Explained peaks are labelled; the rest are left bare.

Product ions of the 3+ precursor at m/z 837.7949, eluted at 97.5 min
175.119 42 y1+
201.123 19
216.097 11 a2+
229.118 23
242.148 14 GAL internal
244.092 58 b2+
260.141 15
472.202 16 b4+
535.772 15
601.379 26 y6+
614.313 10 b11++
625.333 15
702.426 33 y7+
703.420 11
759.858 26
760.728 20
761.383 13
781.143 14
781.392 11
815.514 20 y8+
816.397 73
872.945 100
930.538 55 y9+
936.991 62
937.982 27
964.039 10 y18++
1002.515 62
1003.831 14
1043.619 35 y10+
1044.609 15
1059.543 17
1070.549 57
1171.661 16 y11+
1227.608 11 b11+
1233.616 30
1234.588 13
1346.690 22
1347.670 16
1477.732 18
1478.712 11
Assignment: DQLDIAKDISQLQIDLTGALGKR [confident]
Formula: C108H187N31O37 | Monoisotopic mass: 2510.3704 Da | Mass error: -3.0 ppm | Intensity explained: 33% | Cleavages seen: 11 of 22 | Species: Homo sapiens

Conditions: Material from Homo sapiens was analysed. Sample conditions: strain: HEK293; material: cell lysate; extract: GFP-Trap affinity pull-down. The proteins had been digested by trypsin. Instrument: Q Exactive HF-X; fragmentation: HCD.